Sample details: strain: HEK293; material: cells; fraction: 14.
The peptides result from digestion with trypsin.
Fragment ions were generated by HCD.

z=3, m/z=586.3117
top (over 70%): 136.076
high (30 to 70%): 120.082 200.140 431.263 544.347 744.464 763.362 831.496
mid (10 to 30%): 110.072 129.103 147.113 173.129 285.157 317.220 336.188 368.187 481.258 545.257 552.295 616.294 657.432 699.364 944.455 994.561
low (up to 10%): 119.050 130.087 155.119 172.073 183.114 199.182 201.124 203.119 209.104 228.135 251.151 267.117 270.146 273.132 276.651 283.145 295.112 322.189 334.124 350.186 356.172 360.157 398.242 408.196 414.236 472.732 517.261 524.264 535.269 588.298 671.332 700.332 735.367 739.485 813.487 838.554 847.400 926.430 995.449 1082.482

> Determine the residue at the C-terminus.
It is lysine (K).

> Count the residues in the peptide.
Length: 15 residues.

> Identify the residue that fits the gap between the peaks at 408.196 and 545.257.
The gap is 137.061, which matches histidine (H), residue mass 137.059.

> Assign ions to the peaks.
H immonium 110.072 | F immonium 120.082 | y1-H2O+ 129.103 | y1-NH3+ 130.087 | Y immonium 136.076 | y1+ 147.113 | NG internal 172.073 | SL-CO internal 173.129 | SL-H2O internal 183.114 | LN-CO internal 200.140 | SL internal 201.124 | HA internal 209.104 | LN internal 228.135 | IH internal 251.151 | a2+ 267.117 | b4++ 273.132 | LNG internal 285.157 | b2+ 295.112 | y3+ 317.220 | IHA internal 322.189 | HAF internal 356.172 | LLNG internal 398.242 | b3+ 408.196 | y4-NH3+ 414.236 | y4+ 431.263 | b4-CH4SO+ 481.258 | a4+ 517.261 | y5+ 544.347 | b4+ 545.257 | b5-CH4SO+ 552.295 | a5+ 588.298 | b5+ 616.294 | y6+ 657.432 | b6-CH4SO+ 699.364 | a6+ 735.367 | y7+ 744.464 | b6+ 763.362 | y8-H2O+ 813.487 | y8+ 831.496 | b7+ 926.430 | y9+ 994.561 | b8-H2O+ 995.449 | b9-H2O+ 1082.482

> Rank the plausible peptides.
#1 M[+15.9949]FIHAFYSSLLNGLK	99%

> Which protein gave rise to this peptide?
Tetratricopeptide repeat protein 28 (TTC28, Q96AY4), residues 1667 to 1681.

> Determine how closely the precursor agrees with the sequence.
The expected m/z is 586.3079, making the error +6.5 ppm.